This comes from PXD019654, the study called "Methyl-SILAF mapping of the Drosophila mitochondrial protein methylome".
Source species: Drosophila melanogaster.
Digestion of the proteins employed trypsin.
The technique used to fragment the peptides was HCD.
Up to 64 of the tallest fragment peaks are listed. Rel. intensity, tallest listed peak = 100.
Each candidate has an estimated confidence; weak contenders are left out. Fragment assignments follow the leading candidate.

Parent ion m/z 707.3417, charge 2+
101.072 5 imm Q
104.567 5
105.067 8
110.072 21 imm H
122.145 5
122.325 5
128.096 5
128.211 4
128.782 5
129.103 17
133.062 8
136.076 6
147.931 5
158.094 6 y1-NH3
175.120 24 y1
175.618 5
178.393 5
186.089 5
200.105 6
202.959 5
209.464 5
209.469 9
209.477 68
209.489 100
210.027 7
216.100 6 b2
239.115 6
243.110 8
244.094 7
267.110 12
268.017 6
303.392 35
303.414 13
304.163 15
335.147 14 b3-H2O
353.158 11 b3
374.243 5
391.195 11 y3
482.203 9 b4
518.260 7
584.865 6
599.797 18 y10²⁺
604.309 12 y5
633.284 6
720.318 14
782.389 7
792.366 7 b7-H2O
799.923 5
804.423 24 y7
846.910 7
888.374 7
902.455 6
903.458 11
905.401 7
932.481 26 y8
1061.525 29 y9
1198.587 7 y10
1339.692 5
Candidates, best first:
- SQHEQSINVTDR (99%)
Modified residues: none; Chemical formula: C56H92N20O23; Precursor mass error: +3.1 ppm; Matched intensity: 32%; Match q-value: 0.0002; Residues whose order the peaks leave open: S1-Q2, S6-I7, N8-V9, T10-D11